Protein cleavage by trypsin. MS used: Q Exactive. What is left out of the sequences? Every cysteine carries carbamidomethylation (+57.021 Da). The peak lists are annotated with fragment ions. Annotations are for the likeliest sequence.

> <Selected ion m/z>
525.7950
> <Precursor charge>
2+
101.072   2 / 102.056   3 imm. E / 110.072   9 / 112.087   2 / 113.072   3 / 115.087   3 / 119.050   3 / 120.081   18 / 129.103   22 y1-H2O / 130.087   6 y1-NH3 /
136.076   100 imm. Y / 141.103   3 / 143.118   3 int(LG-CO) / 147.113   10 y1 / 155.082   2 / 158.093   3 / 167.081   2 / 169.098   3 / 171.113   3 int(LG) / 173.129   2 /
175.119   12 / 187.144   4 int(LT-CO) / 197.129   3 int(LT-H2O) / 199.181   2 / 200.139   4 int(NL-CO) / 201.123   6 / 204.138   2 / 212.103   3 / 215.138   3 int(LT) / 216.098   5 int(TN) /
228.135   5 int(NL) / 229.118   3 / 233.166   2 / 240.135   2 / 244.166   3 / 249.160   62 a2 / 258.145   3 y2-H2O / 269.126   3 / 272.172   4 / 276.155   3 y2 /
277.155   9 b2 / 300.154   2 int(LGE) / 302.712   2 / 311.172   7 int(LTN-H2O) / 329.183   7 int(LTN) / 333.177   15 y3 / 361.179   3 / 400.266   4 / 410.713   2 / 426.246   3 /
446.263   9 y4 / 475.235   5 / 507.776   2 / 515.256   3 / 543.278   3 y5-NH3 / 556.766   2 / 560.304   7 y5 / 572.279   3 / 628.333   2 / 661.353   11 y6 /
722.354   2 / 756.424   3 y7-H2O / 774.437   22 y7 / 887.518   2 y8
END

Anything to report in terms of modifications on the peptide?
Modifications to report: none.

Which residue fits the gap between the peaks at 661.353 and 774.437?
The distance between the peaks is 113.084, which fits the residue mass of leucine or isoleucine (L/I), 113.084.

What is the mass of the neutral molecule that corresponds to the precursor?
In daltons, 1049.575, from (m/z − 1.00728) × 2.

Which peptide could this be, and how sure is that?
YILTNLGEK
Chance of being right: 0.99